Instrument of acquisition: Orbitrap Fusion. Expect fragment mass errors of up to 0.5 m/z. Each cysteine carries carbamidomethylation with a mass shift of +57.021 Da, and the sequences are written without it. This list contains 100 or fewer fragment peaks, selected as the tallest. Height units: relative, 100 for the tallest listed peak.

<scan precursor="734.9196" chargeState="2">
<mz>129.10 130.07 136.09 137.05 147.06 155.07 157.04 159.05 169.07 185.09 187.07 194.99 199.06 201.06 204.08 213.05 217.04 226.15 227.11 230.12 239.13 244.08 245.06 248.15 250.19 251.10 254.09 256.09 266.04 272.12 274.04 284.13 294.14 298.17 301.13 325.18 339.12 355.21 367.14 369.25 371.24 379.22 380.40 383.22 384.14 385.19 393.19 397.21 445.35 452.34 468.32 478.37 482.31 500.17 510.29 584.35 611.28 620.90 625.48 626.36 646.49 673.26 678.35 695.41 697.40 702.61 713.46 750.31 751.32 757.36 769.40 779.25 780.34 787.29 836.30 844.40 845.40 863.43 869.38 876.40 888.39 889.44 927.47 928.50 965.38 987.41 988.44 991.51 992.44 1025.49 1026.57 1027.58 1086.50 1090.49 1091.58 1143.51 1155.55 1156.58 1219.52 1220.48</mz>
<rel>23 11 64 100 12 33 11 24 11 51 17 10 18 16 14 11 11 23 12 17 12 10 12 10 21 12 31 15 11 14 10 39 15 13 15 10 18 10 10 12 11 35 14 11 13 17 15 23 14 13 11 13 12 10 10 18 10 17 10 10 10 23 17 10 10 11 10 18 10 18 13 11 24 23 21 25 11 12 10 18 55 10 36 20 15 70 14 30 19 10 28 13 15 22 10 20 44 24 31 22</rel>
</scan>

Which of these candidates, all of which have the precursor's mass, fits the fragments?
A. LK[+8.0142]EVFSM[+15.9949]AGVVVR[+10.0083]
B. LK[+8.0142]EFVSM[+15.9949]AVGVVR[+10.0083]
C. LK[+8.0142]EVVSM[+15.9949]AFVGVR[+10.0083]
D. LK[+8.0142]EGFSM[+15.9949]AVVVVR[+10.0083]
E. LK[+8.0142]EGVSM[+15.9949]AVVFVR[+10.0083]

Best fit: A

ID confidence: 99%
Identified fragments:
185.09,y1
284.13,y2
383.22,y3
482.31,y4
757.36,y7
844.40,y8
991.51,y9
1090.49,y10
1219.52,y11
678.35,y12²⁺
250.19,b2
379.22,b3
478.37,b4
987.41,b9
1086.50,b10
845.40,y8 iso1
988.44,b9 iso1
992.44,y9 iso1
1091.58,y10 iso1
1220.48,y11 iso1